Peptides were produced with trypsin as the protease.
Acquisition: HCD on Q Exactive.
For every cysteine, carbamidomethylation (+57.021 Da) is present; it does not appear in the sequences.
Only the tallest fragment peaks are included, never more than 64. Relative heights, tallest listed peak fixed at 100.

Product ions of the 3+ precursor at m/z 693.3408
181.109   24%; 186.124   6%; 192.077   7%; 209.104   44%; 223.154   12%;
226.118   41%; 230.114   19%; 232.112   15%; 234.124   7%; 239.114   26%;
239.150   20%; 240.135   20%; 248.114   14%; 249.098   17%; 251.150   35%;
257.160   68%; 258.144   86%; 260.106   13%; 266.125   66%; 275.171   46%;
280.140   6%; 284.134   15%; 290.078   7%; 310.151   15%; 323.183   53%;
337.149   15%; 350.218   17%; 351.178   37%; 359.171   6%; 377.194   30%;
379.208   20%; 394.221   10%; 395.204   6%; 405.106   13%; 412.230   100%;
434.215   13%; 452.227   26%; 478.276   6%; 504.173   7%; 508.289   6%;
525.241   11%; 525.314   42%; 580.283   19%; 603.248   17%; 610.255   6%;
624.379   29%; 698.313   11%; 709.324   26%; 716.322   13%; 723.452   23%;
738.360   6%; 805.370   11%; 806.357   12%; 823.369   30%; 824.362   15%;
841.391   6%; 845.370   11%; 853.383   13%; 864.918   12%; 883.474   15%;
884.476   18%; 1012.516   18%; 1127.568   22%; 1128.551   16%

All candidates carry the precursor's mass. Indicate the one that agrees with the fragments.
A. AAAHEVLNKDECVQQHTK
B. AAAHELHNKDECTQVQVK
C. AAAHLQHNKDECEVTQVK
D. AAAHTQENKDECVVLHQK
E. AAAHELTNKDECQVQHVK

The answer is D. Count of matched b and y ions: 1 for A, 1 for B, 1 for C, 12 for D and 1 for E.

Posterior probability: 0.99
Identified fragments:
181.109,internal-AH-CO
186.124,a3
209.104,internal-AH
223.154,internal-LH-CO
230.114,internal-TQ
232.112,internal-CV-CO
239.114,internal-HT
251.150,internal-LH
257.160,y2-H2O
258.144,y2-NH3
260.106,internal-CV
266.125,internal-HQ
275.171,y2
280.140,internal-AAH
290.078,internal-EC
310.151,internal-AHT
323.183,a4
350.218,internal-VLH
351.178,b4
379.208,internal-LHQ
394.221,y3-H2O
395.204,y3-NH3
405.106,internal-DEC
412.230,y3
434.215,b5-H2O
452.227,b5
478.276,internal-VLHQ
504.173,internal-DECV
508.289,y4-NH3
525.241,b10-NH3^2
525.314,y4
580.283,b6
624.379,y5
709.324,b7
723.452,y6
823.369,b8
883.474,y7
1012.516,y8